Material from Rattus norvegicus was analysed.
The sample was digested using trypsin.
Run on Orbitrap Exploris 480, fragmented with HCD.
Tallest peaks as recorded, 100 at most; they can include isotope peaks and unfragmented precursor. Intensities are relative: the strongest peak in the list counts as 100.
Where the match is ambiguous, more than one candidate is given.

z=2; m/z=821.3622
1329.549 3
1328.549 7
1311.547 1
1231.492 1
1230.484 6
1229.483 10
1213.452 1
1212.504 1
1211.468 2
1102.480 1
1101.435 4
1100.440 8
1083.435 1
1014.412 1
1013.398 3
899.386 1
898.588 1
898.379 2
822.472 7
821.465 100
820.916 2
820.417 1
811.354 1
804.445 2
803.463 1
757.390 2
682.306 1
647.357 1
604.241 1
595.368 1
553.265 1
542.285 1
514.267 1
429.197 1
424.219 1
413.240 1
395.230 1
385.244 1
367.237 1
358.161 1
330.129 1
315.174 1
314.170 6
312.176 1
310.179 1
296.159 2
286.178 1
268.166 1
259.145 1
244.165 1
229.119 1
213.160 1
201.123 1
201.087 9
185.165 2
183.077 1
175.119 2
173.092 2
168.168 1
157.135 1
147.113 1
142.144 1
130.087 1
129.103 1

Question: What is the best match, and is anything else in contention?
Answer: EAIVESDSEEENYK, probability 99%

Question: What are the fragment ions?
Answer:
| m/z | ion |
|---|---|
| 129.103 | y1-H2O |
| 130.087 | y1-NH3 |
| 147.113 | y1 |
| 173.092 | a2 |
| 183.077 | b2-H2O |
| 185.165 | int(IV-CO) |
| 201.087 | b2 |
| 201.123 | int(VE-CO) |
| 213.160 | int(IV) |
| 229.119 | int(VE) |
| 286.178 | a3 |
| 296.159 | b3-H2O |
| 310.179 | y2 |
| 314.170 | b3 |
| 315.174 | b3 13C |
| 385.244 | a4 |
| 395.230 | b4-H2O |
| 413.240 | b4 |
| 424.219 | y3 |
| 542.285 | b5 |
| 553.265 | y4 |
| 682.306 | y5 |
| 811.354 | y6 |
| 898.379 | y7 |
| 899.386 | y7 13C |
| 1013.398 | y8 |
| 1100.440 | y9 |
| 1101.435 | y9 13C |
| 1211.468 | y10-H2O |
| 1229.483 | y10 |
| 1230.484 | y10 13C |
| 1231.492 | y10 13C2 |
| 1328.549 | y11 |
| 1329.549 | y11 13C |